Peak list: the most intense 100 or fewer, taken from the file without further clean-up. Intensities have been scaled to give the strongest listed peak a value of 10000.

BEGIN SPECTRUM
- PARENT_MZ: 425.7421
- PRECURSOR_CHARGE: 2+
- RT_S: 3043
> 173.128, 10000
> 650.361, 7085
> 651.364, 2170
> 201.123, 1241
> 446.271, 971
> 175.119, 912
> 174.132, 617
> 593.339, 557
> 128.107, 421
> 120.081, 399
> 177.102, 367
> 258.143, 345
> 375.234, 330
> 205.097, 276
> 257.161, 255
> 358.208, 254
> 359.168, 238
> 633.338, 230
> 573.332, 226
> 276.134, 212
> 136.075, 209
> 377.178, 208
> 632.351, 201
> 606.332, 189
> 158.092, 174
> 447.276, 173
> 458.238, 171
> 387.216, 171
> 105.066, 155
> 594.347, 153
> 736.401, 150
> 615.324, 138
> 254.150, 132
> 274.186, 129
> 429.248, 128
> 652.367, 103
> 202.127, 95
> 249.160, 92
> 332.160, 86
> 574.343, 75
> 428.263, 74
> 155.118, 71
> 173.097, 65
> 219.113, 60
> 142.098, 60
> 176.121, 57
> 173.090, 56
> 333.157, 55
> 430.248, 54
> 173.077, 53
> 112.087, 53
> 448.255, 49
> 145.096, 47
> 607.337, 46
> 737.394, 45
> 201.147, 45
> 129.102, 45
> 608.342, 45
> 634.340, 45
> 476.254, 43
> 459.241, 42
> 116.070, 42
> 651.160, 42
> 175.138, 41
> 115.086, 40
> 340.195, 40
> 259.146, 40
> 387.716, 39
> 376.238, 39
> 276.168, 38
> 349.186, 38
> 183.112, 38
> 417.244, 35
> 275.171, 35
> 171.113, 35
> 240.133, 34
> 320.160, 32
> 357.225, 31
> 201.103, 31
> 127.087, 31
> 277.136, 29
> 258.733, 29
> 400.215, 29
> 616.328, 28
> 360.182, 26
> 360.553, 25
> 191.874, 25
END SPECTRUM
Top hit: SIGFATVR, probability 0.99
Modifications: none | Chemical formula: C38H63N11O11 | Calculated monoisotopic mass: 849.4709 Da | Error: -1.4 ppm | Matched intensity: 89% | Bond coverage: 6 of 7 | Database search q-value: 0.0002 | Neutral mass: 849.470 Da | Order not shown by the fragments: S1-I2
Interpreted peaks:
- 173.128: a2
- 650.361: y6
- 651.364: y6 isotope
- 201.123: b2
- 446.271: y4
- 175.119: y1
- 174.132: a2 isotope
- 593.339: y5
- 120.081: immonium F
- 177.102: internal-GF-CO
- 258.143: b3
- 375.234: y3
- 205.097: internal-GF
- 257.161: y2-NH3
- 358.208: y3-NH3
- 633.338: y6-NH3
- 276.134: internal-GFA
- 377.178: internal-GFAT
- 632.351: y6-H2O
- 158.092: y1-NH3
- 447.276: y4 isotope
- 458.238: b5-H2O
- 594.347: y5 isotope
- 274.186: y2
- 429.248: y4-NH3
- 652.367: y6 2nd isotope
- 202.127: b2 isotope
- 428.263: y4-H2O
- 219.113: internal-FA
- 176.121: y1 isotope
- 173.090: internal-AT
- 430.248: y4-NH3 isotope
- 112.087: immonium R-NH3
- 448.255: a5
- 145.096: internal-AT-CO
- 634.340: y6-NH3 isotope
- 476.254: b5
- 459.241: b5-H2O isotope
- 259.146: b3 isotope
- 376.238: y3 isotope
- 183.112: b2-H2O
- 171.113: internal-IG
- 240.133: b3-H2O
- 320.160: internal-FAT
- 357.225: y3-H2O
- 277.136: internal-GFA isotope

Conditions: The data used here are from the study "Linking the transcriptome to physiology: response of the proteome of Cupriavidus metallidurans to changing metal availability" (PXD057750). Sampled organism(s): Cupriavidus metallidurans CH34. Sample details: medium: Tris-buffered mineral salt medium with sodium gluconate. The peptides come from proteins digested with trypsin. How were the spectra acquired? On Orbitrap Exploris 480, using HCD.